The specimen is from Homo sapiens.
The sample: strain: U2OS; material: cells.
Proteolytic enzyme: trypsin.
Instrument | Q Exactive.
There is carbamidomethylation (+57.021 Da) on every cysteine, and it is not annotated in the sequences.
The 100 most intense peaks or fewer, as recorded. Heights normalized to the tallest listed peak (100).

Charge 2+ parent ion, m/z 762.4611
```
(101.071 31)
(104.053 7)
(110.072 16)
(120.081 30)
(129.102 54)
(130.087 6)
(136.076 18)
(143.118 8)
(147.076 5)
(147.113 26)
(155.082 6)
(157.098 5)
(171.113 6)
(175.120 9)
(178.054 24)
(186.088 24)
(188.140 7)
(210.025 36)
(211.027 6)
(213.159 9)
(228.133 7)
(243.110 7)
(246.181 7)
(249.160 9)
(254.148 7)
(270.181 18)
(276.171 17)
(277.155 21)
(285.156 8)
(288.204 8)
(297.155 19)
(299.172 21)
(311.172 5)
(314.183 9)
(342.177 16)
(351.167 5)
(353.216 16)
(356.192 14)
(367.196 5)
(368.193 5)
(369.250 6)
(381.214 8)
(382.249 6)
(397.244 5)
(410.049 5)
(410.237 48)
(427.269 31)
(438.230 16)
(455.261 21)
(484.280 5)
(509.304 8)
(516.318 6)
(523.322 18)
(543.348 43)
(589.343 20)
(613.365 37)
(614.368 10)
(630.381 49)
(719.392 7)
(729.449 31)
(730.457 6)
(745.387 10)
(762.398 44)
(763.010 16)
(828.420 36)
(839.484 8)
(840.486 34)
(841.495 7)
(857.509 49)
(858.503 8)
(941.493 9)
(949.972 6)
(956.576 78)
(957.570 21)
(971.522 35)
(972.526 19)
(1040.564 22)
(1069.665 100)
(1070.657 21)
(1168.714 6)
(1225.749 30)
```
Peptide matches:
* LGQGVLVQVSPSLVK (0.99)
Formula: C69H122N18O20; Theoretical neutral mass: 1522.9083 Da; Precursor mass error: -0.4 ppm; Bonds covered: 11 of 14; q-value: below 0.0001; Protein's organism: Homo sapiens; Residues the ladder does not order: L1-G2, P11-L13
Ion assignments: 147.113 = y1, 246.181 = y2, 543.348 = y5, 630.381 = y6, 729.449 = y7, 857.509 = y8, 956.576 = y9, 1069.665 = y10, 1225.749 = y12, 171.113 = b2, 299.172 = b3, 356.192 = b4, 455.261 = b5, 129.102 = y1-H2O, 130.087 = y1-NH3, 840.486 = y8-NH3, 438.230 = b5-NH3, 143.118 = a2, 427.269 = a5, 157.098 = int GV, 186.088 = int GQ, 213.159 = int VL, 228.133 = int VQ, 243.110 = int GQG, 270.181 = int GVL, 285.156 = int QGV, 342.177 = int GQGV, 369.250 = int GVLV, 397.244 = int PSLV, 101.071 = imm Q, 730.457 = y7 13C, 841.495 = y8-NH3 13C, 957.570 = y9 13C